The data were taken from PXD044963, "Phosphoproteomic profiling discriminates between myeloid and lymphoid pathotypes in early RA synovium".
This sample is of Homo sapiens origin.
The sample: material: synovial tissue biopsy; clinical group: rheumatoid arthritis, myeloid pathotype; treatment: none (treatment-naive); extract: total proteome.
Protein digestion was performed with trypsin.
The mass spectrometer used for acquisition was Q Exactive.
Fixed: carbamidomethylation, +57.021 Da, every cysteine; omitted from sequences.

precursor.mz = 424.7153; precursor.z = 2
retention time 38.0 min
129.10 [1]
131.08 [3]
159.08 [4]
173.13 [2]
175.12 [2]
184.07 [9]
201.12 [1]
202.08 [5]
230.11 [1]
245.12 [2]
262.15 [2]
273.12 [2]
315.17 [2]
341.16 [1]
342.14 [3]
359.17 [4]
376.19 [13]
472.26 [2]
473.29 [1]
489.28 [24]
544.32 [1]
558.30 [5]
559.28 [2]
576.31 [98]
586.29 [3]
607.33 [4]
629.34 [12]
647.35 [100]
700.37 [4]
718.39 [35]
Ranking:
  [Carbamyl]-SAASLNSR: 0.85
PTMs: carbamylation on the N-terminus
Calculated mass: 847.4148 Da
Explained intensity: 96%
Bond coverage: 7 of 7
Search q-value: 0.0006
From protein: Serine protease 1 (PRSS1, P00760)
Position in protein: 115-122
Species: Bos taurus
Observed mass: 847.416 Da
Order taken from the database: none
Assigned peaks:
| m/z | ion |
|---|---|
| 131.08 | int. AS-CO |
| 159.08 | int. AS |
| 173.13 | int. SL-CO |
| 175.12 | y1 |
| 184.07 | b2-H2O |
| 201.12 | int. SL |
| 202.08 | b2 |
| 230.11 | int. AAS |
| 245.12 | a3 |
| 262.15 | y2 |
| 273.12 | b3 |
| 315.17 | y6-H2O++ |
| 342.14 | b4-H2O |
| 359.17 | y3-NH3 |
| 376.19 | y3 |
| 489.28 | y4 |
| 558.30 | y5-H2O |
| 559.28 | y5-NH3 |
| 576.31 | y5 |
| 629.34 | y6-H2O |
| 647.35 | y6 |
| 700.37 | y7-H2O |
| 718.39 | y7 |